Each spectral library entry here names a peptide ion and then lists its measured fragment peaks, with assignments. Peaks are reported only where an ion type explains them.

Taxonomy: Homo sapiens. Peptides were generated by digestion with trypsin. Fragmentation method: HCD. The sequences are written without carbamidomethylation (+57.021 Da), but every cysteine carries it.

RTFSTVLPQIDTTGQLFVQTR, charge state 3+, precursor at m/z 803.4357
175.12 3 y1
226.12 20 PQ internal
276.17 5 y2
339.20 6 LPQ internal
404.23 11 y3
454.23 14 PQID internal
503.29 17 y4
593.30 6 b5
650.36 32 y5
664.38 6 a6
680.37 2 b12 2+
692.37 28 b6
721.89 2 b13-H2O 2+
763.45 20 y6
777.46 20 a7
793.92 4 y14-NH3 2+
805.46 100 b7
891.51 9 y7
931.50 5 y8-NH3
948.53 38 y8
1002.57 5 a9
1030.57 29 b9
1049.57 18 y9
1115.66 2 a10
1143.66 8 b10
1150.62 17 y10
1258.68 6 b11
1265.65 22 y11
1359.74 2 b12
1378.73 10 y12
How sure: 0.99

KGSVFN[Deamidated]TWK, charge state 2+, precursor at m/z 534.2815
120.08 31 immonium F
129.10 100 y1-H2O
130.09 39 y1-NH3
147.11 54 y1
159.09 38 immonium W
169.10 18 b2-NH3
186.12 18 b2
333.19 37 y2
434.24 51 y3
549.27 35 y4
634.32 15 b6
696.34 27 y5
882.45 14 y7
939.46 38 y8
How sure: 0.99